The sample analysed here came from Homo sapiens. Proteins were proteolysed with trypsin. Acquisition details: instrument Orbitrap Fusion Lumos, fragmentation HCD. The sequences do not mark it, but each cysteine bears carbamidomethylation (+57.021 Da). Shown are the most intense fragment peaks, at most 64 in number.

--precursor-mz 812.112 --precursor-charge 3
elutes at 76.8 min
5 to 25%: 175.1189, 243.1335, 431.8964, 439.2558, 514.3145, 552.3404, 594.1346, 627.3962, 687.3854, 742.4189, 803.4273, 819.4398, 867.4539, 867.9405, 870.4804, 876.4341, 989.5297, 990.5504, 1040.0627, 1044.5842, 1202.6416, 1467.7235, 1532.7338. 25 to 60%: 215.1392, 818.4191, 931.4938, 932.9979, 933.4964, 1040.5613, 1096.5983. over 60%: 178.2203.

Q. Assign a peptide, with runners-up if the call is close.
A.
1. EILTLLQGVHQGAGFQDIPK(+114.04)R (confidence 0.99)

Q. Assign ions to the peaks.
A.
m/z 175.1189: y1
m/z 215.1392: a2
m/z 243.1335: b2
m/z 439.2558: b4-H2O
m/z 514.3145: y3
m/z 552.3404: b5-H2O
m/z 627.3962: y4
m/z 742.4189: y5
m/z 803.4273: y14-H2O²⁺
m/z 867.4539: y15-H2O²⁺
m/z 867.9405: y15-NH3²⁺
m/z 870.4804: y6
m/z 876.4341: y15²⁺
m/z 932.9979: y16²⁺
m/z 933.4964: y16²⁺ 13C
m/z 989.5297: y17²⁺
m/z 1040.0627: y18²⁺
m/z 1040.5613: y18²⁺ 13C
m/z 1096.5983: y19²⁺
m/z 1202.6416: y10
m/z 1467.7235: y12

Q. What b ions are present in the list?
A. b2.

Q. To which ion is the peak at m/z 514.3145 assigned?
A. The peak at m/z 514.3145 is the ion y3, which here means the last 3 residues (PKR), charge 1+.

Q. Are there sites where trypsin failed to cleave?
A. Zero missed sites.

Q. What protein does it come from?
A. Translin (TSN, Q15631), residues 37 to 57.